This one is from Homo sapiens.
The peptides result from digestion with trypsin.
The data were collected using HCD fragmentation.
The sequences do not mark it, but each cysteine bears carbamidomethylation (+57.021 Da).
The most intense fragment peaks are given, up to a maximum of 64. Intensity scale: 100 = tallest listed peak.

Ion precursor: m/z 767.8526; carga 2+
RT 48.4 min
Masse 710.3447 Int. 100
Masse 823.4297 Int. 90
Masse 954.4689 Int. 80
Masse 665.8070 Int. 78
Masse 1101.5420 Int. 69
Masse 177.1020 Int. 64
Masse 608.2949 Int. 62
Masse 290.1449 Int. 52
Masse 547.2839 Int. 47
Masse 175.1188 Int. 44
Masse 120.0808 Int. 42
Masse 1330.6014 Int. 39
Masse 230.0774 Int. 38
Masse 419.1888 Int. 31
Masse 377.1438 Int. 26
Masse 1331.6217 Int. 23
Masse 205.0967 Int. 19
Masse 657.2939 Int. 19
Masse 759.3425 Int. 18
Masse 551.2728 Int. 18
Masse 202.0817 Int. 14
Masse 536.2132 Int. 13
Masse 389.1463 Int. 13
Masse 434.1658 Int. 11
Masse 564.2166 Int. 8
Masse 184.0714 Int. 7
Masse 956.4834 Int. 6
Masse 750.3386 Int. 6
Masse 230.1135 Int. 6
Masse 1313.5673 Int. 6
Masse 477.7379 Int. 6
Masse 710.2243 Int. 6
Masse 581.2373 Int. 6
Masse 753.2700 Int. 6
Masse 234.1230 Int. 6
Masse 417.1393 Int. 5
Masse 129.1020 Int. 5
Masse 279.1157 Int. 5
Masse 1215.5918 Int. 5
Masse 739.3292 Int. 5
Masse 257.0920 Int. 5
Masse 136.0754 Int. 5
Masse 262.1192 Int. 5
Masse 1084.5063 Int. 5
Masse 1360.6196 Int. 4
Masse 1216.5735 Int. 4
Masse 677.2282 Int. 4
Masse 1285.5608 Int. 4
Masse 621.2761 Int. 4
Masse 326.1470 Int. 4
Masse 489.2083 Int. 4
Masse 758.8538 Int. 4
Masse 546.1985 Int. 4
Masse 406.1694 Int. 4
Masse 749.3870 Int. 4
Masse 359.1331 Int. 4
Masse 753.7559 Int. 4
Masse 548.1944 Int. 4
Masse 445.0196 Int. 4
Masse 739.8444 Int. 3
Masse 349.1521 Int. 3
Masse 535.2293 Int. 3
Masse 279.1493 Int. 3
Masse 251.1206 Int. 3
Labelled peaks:
m/z 710.3447: y5
m/z 823.4297: y6
m/z 954.4689: y7
m/z 665.8070: y10^2
m/z 1101.5420: y8
m/z 177.1020: a2
m/z 608.2949: y9^2
m/z 290.1449: y2
m/z 547.2839: y4
m/z 175.1188: y1
m/z 120.0808: F immonium
m/z 1330.6014: y10
m/z 230.0774: internal N[+0.9840]N
m/z 419.1888: y3
m/z 377.1438: internal FN[+0.9840]N
m/z 205.0967: b2
m/z 657.2939: y10-NH3^2
m/z 759.3425: precursor-NH3^2
m/z 551.2728: y8^2
m/z 202.0817: internal N[+0.9840]N-CO
m/z 434.1658: b4
m/z 477.7379: y7^2
m/z 581.2373: b5
m/z 234.1230: internal NF-CO
m/z 417.1393: b4-NH3
m/z 279.1157: internal FM
m/z 1215.5918: y9
m/z 136.0754: Y immonium
m/z 262.1192: internal NF
m/z 1084.5063: y8-NH3
m/z 758.8538: precursor-H2O^2
m/z 406.1694: a4
m/z 251.1206: internal FM-CO
Top candidate: GFN[+0.9840]NFMLYKEDR
Confidence: probable, 95%
Next best: GFNN[+0.9840]FMLYKEDR (outside chance, 5%)
Modified residues: deamidation on N3
Chemical formula: C69H99N17O21S
Share of listed intensity explained: 85%
Backbone bonds with an ion: 10 of 11
Precursor neutral mass: 1533.691 Da
Residues whose order the peaks leave open: G1-F2